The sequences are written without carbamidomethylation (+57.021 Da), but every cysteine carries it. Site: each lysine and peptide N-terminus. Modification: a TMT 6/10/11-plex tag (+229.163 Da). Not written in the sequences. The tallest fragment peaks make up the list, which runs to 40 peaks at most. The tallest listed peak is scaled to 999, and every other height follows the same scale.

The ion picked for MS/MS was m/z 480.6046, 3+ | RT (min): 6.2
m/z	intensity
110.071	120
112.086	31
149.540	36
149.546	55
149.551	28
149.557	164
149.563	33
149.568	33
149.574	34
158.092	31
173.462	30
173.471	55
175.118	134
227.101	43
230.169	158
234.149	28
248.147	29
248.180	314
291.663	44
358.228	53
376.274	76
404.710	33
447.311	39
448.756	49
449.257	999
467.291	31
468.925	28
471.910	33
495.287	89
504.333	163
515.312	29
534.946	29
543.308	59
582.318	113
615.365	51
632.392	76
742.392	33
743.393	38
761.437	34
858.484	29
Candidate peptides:
1. QHSPEQGAK - 0.99
Modified residues: only the fixed ones
Elemental formula: C56[13C]8H104N16[15N]2O19
Theoretical neutral mass: 1438.7934 Da
Precursor mass error: -1.0 ppm
Cleavages seen: 8 of 8
Protein match: Cytochrome c oxidase-like protein (CTHT_0014210, G0S1N2)
Residues: 262-270
Protein's organism: Chaetomium thermophilum
Order not fixed by the main ion series: none
Matched peaks: Imm-H 110.07, intact tag 230.17, b2²⁺ 248.15, b3²⁺ 291.66, b1 358.23, y1 376.27, b5²⁺ 404.71, y2 447.31, a2 467.29, b2 495.29, y3 504.33, b3 582.32, y4-NH3 615.37, y4 632.39, y5 761.44, y6 858.48

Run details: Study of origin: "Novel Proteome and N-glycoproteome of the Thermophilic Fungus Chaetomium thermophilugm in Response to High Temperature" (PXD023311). Taxonomy: Thermochaetoides thermophila. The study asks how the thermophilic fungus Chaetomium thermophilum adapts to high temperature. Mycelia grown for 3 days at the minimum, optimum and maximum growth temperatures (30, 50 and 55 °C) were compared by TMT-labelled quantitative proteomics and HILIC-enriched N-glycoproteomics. Sample details: strain: CGMCC 3.17990; material: mycelium; medium: CCM medium; time: 3 days growth; temperature: 30, 50 and 55 °C mixed in one TMT set; fraction: 10. The protein sample was treated with trypsin for digestion. Data were collected with HCD fragmentation on Q Exactive Plus.